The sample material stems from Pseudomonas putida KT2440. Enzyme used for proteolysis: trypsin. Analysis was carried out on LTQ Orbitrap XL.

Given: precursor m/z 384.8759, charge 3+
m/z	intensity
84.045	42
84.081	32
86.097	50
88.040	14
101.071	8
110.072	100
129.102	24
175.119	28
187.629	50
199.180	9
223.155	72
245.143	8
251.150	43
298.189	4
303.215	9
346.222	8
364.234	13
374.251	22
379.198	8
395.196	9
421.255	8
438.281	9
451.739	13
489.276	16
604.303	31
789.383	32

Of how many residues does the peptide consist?
10 amino acid residues.

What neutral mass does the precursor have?
Take the m/z, subtract 1.00728, multiply what remains by 3, and you get 1151.606 Da.

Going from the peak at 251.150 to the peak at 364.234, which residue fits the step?
Gap 113.084: leucine or isoleucine (L/I), residue mass 113.084.

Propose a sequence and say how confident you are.
1. HIIGQDDAKR: confident

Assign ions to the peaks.
84.045 Imm-Q-NH3, 84.081 Imm-K-NH3, 86.097 Imm-L/I, 88.040 Imm-D, 101.071 Imm-Q, 110.072 Imm-H, 175.119 y1+, 187.629 y3++, 223.155 a2+, 245.143 y4++, 251.150 b2+, 303.215 y2+, 346.222 b3-H2O+, 364.234 b3+, 374.251 y3+, 379.198 precursor-NH3+++, 395.196 y7++, 421.255 b4+, 451.739 y8++, 489.276 y4+, 604.303 y5+, 789.383 y7+

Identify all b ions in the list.
b2, b3 and b4.